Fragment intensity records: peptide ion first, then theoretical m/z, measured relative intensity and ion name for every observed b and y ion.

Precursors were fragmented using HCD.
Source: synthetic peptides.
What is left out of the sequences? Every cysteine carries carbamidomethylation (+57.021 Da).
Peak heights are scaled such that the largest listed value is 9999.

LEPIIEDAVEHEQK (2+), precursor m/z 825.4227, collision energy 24
147.113/126 = y1
243.134/653 = b2
275.171/183 = y2
340.187/278 = b3
404.214/55 = y3
453.271/552 = b4
541.273/324 = y4
566.355/377 = b5
599.291/252 = y10^2+
655.833/52 = y11^2+
670.315/359 = y5
704.359/9999 = y12^2+
768.881/221 = y13^2+
769.384/516 = y6
810.424/46 = b7
840.421/359 = y7
881.461/68 = b8
955.448/553 = y8
980.530/61 = b9
1084.491/920 = y9
1109.573/56 = b10
1197.575/756 = y10
1310.659/138 = y11
1375.674/52 = b12
1407.711/415 = y12

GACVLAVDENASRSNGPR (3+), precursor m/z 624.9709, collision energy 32
129.066/260 = b2
175.119/185 = y1
272.172/33 = y2
289.096/2337 = b3
329.193/41 = y3
388.165/572 = b4
443.236/43 = y4
479.744/318 = y9^2+
501.249/190 = b5
530.268/140 = y5
544.266/1510 = y10^2+
572.286/166 = b6
601.779/1058 = y11^2+
651.313/2524 = y12^2+
686.832/7016 = y13^2+
743.374/9999 = y14^2+
792.908/3896 = y15^2+
872.923/989 = y16^2+

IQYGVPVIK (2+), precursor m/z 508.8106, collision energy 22
147.113/166 = y1
242.150/5092 = b2
260.197/155 = y2
405.213/441 = b3
452.269/1038 = y8^2+
456.318/978 = y4
555.386/53 = y5
561.303/194 = b5
612.408/1457 = y6
757.424/50 = b7
775.471/9999 = y7
870.508/49 = b8
903.530/334 = y8

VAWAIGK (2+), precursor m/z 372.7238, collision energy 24
147.113/1202 = y1
171.113/4372 = b2
204.134/1955 = y2
287.671/1109 = y5^2+
317.218/2466 = y3
323.190/267 = y6^2+
388.255/3086 = y4
428.229/370 = b4
574.335/9999 = y5
645.372/6782 = y6

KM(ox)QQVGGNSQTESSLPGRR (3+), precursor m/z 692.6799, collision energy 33
175.119/1588 = y1
243.151/821 = y4^2+
276.138/1401 = b2
299.693/170 = y5^2+
343.209/174 = y6^2+
386.725/1553 = y7^2+
388.242/90 = y3
404.196/150 = b3
473.724/139 = b9^2+
485.294/1184 = y4
501.770/423 = y9^2+
532.255/227 = b4
565.799/203 = y10^2+
588.277/175 = b11^2+
598.378/102 = y5
609.315/562 = y11^2+
631.323/641 = b5
666.337/1483 = y12^2+
685.410/112 = y6
688.345/305 = b6
694.847/1310 = y13^2+
723.358/9999 = y14^2+
772.442/514 = y7
772.892/6118 = y15^2+
836.922/4306 = y16^2+
900.951/6327 = y17^2+
951.460/103 = b18^2+
974.469/2251 = y18^2+
1002.533/139 = y9

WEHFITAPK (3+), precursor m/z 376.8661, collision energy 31
122.586/27 = y2^2+
147.113/1955 = y1
208.629/55 = y4^2+
244.166/9999 = y2
315.203/1410 = y3
407.235/914 = y7^2+
416.250/3225 = y4
453.188/1488 = b3
471.756/430 = y8^2+
491.743/69 = b8^2+
529.334/1300 = y5
600.257/518 = b4
676.403/1606 = y6
713.341/83 = b5

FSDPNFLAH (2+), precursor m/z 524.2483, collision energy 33
156.077/6786 = y1
227.114/4091 = y2
235.108/2418 = b2
340.198/2123 = y3
349.685/3786 = y6^2+
350.135/942 = b3
407.198/420 = y7^2+
487.266/2116 = y4
561.230/601 = b5
601.309/2141 = y5
698.362/9999 = y6
708.299/153 = b6
813.389/2566 = y7
900.421/2812 = y8

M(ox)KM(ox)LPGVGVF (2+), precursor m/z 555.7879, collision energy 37
166.086/9999 = y1
265.155/1550 = y2
276.138/1998 = b2
322.176/218 = y3
345.669/583 = b6^2+
395.204/404 = b7^2+
423.173/1880 = b3
423.714/652 = b8^2+
536.257/3039 = b4
575.319/1795 = y6
690.331/3134 = b6
789.400/1295 = b7
846.421/5317 = b8
945.490/346 = b9

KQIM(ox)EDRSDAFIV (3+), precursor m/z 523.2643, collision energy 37
118.086/8857 = y1
231.170/1714 = y2
257.161/908 = b2
370.245/834 = b3
459.229/150 = b7^2+
502.745/245 = b8^2+
560.259/9999 = b9^2+
595.777/9955 = b10^2+
646.323/381 = b5
656.316/961 = y11^2+
669.311/4345 = b11^2+
725.853/196 = b12^2+
761.350/166 = b6
1119.510/561 = b9
1190.547/1650 = b10
1337.615/1052 = b11

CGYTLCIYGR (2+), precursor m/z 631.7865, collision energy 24
175.119/459 = y1
218.059/4284 = b2
232.140/2186 = y2
381.123/5761 = b3
395.204/3027 = y3
482.170/1891 = b4
508.288/2408 = y4
523.260/355 = y8^2+
595.254/929 = b5
668.318/7284 = y5
781.403/6015 = y6
882.450/9999 = y7
1045.514/3527 = y8
1102.535/1328 = y9

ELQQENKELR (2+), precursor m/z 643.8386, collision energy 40
175.119/9999 = y1
243.134/991 = b2
288.203/8090 = y2
371.193/618 = b3
417.246/3567 = y3
522.775/398 = y8^2+
545.341/2580 = y4
579.317/539 = y9^2+
659.383/6508 = y5
788.426/8466 = y6
916.485/8207 = y7
1044.543/3527 = y8

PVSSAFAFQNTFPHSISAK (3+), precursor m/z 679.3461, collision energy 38
147.113/2457 = y1
197.128/5288 = b2
218.150/940 = y2
284.160/2707 = b3
305.182/2771 = y3
321.682/806 = y6^2+
370.208/1098 = y7^2+
371.193/1025 = b4
418.266/1379 = y4
442.230/1296 = b5
505.298/3523 = y5
589.298/1576 = b6
615.317/267 = y11^2+
642.357/2514 = y6
660.335/1982 = b7
739.410/9999 = y7
807.404/382 = b8
886.478/1445 = y8
935.462/311 = b9
987.526/1194 = y9
1101.569/1484 = y10
1229.627/442 = y11
1376.696/532 = y12
1447.733/313 = y13

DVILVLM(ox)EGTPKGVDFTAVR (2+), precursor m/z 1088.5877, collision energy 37
175.119/1061 = y1
215.103/4477 = b2
274.187/295 = y2
328.187/9999 = b3
345.224/324 = y3
441.271/5239 = b4
446.272/455 = y4
540.339/1935 = b5
545.306/391 = y10^2+
593.341/4038 = y5
653.423/352 = b6
708.367/719 = y6
807.436/185 = y7
864.457/1168 = y8
992.552/293 = y9
1089.605/4450 = y10
1190.653/454 = y11
1247.674/2193 = y12
1376.717/1529 = y13
1523.752/355 = y14
1636.836/277 = y15

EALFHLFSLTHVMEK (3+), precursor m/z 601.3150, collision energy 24
147.113/2383 = y1
201.087/3711 = b2
276.155/424 = y2
314.171/1439 = b3
322.165/2014 = y5^2+
372.689/2127 = y6^2+
407.196/1418 = y3
429.231/519 = y7^2+
472.747/1329 = y8^2+
473.245/427 = b8^2+
506.264/2099 = y4
546.281/1647 = y9^2+
598.298/1271 = b5
602.823/2734 = y10^2+
643.323/3420 = y5
648.840/1120 = b11^2+
671.353/7236 = y11^2+
698.375/554 = b12^2+
711.382/562 = b6
744.371/3532 = y6
744.887/7973 = y12^2+
801.429/9999 = y13^2+
828.416/3171 = b14^2+
836.948/1749 = y14^2+
944.487/1672 = y8
945.483/1805 = b8
1091.555/1142 = y9